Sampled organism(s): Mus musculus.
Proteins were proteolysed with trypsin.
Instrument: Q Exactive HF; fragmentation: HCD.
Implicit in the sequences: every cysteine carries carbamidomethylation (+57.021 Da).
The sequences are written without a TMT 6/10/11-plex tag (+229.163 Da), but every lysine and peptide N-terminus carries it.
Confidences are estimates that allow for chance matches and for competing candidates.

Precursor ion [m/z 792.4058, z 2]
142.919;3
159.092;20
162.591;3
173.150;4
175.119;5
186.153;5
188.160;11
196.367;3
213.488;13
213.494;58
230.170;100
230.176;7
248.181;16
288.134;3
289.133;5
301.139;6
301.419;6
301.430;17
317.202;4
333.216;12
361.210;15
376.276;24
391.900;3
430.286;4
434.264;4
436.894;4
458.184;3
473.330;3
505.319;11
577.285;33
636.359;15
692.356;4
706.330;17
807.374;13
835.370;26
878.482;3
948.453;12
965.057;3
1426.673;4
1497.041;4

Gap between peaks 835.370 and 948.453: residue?
Observed difference: 113.083. Matching residue: leucine or isoleucine (L/I). Residue mass: 113.084.

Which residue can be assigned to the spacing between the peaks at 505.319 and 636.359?
The spacing comes out at 131.040. That corresponds to methionine (M), residue mass 131.040.

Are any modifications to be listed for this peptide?
The answer is no.

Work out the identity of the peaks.
376.276: y1
505.319: y2
636.359: y3
878.482: y5
361.210: b1
577.285: b3
706.330: b4
835.370: b5
948.453: b6
333.216: a1
434.264: a2
807.374: a5
230.170: tag ion

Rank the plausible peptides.
MTDEEIMEK - 99%

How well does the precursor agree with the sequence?
Expected m/z 792.4067; deviation -1.1 ppm.

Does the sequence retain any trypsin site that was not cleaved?
Missed sites: 0.

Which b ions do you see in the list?
b1, b3, b4, b5 and b6.

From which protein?
Serine/threonine-protein kinase PAK 2 (Pak2, Q8CIN4), residues 227 to 235.